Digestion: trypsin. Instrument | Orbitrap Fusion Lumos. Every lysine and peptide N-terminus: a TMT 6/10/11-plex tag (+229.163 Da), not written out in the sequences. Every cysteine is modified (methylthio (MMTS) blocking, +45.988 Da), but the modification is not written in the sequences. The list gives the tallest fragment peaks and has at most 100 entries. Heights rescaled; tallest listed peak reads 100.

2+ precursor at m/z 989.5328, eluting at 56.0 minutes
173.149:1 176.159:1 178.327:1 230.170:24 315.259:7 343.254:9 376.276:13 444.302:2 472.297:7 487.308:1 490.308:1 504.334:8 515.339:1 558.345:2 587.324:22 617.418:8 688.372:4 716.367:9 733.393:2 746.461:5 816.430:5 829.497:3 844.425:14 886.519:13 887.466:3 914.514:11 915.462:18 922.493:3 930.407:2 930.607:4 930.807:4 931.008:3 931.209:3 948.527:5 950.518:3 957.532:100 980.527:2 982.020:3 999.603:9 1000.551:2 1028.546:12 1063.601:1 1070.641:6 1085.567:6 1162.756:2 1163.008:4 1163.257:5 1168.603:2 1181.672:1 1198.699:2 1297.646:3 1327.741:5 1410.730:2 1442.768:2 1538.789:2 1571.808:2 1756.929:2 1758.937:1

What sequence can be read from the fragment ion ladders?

For precursor m/z 989.5328 and charge 2+: neutral mass 1977.051 Da.

y fragments, read from the C-terminus, starting with one water and one proton (19.018):
y1 376.276: +357.258 = K(+229.16)
y2 504.334: +128.058 = Q
y3 617.418: +113.084 = L/I
y4 746.461: +129.043 = a gap consistent with E
y6 950.518: +204.057 = a gap that may be G + M(+15.99) (this step gives no order)
y7 1063.601: +113.083 = L/I
Gap between the last y ion and the whole peptide (MH+): 914.46 = residues left unassigned

b series read N-terminus first; origin at a proton (1.007):
b1 343.254: +342.247 = L/I with the terminal +229.16
b2 472.297: +129.043 = E
b3 587.324: +115.027 = D
b4 716.367: +129.043 = E
b5 844.425: +128.058 = Q
b6 915.462: +71.037 = A
b7 1028.546: +113.084 = L/I
b8 1085.567: +57.021 = G

Across the two ladders, b 1085.567 to the complement of y 746.461: 147.04 = M(+15.99)

What the steps support is LEDEQALGM(+15.99)<gap 129.043>LQK; they leave the rest open. Leu and Ile weigh the same, so both are written L.

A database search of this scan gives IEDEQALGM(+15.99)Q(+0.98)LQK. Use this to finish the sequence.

Gap 129.043 -> Q(+0.98) (129.043)
The peptide's calculated mass is 1977.049 Da.

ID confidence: confident, 99%
Ions assigned: [(230.170, "tag ion"), (315.259, "a(1)"), (343.254, "b(1)"), (376.276, "y(1)"), (444.302, "a(2)"), (472.297, "b(2)"), (487.308, "y(2)-NH3"), (504.334, "y(2)"), (587.324, "b(3)"), (617.418, "y(3)"), (688.372, "a(4)"), (716.367, "b(4)"), (746.461, "y(4)"), (816.430, "a(5)"), (829.497, "y(5)-CH4SO"), (844.425, "b(5)"), (886.519, "y(6)-CH4SO"), (887.466, "a(6)"), (915.462, "b(6)"), (950.518, "y(6)"), (957.532, "precursor-CH4SO 2+"), (980.527, "precursor-H2O 2+"), (999.603, "y(7)-CH4SO"), (1000.551, "a(7)"), (1028.546, "b(7)"), (1063.601, "y(7)"), (1070.641, "y(8)-CH4SO"), (1085.567, "b(8)"), (1168.603, "b(9)-CH4SO"), (1198.699, "y(9)-CH4SO"), (1297.646, "b(10)-CH4SO"), (1327.741, "y(10)-CH4SO"), (1410.730, "b(11)-CH4SO"), (1442.768, "y(11)-CH4SO"), (1538.789, "b(12)-CH4SO"), (1571.808, "y(12)-CH4SO")]